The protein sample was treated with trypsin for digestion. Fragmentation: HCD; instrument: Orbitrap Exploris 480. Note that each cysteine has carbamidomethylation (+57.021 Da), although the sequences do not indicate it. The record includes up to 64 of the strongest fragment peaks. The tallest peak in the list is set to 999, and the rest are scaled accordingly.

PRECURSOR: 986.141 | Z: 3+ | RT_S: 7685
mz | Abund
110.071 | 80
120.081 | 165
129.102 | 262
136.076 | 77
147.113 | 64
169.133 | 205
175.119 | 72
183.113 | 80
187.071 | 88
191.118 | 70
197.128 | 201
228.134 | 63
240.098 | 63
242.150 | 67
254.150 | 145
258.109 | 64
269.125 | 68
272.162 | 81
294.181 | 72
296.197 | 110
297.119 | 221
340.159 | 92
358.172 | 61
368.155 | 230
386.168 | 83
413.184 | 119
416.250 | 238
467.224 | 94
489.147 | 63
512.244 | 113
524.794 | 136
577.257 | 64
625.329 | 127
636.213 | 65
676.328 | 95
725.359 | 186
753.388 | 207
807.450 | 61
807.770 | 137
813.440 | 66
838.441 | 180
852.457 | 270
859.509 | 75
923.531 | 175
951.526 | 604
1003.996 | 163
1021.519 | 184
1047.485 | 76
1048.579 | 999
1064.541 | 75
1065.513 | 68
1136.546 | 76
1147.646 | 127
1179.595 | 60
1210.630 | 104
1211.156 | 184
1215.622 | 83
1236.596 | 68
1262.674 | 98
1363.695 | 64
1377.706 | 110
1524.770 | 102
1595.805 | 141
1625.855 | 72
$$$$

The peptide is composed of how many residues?
It contains 27 residues.

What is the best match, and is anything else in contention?
EGAGAVDEEDFIKAFDDVPVVQIYSSR
Chance of being right: 99%

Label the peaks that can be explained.
120.081 = immonium F, 136.076 = immonium Y, 169.133 = VP-CO internal, 175.119 = y1, 187.071 = b2, 197.128 = VP internal, 228.134 = VQ internal, 240.098 = b3-H2O, 242.150 = QI internal, 258.109 = b3, 296.197 = VPV internal, 297.119 = b4-H2O, 358.172 = a5, 368.155 = b5-H2O, 386.168 = b5, 467.224 = b6-H2O, 489.147 = DEED internal, 512.244 = y4, 524.794 = y9(2+), 625.329 = y5, 753.388 = y6, 852.457 = y7, 951.526 = y8, 1048.579 = y9, 1147.646 = y10, 1236.596 = y21(2+), 1262.674 = y11, 1377.706 = y12, 1524.770 = y13, 1595.805 = y14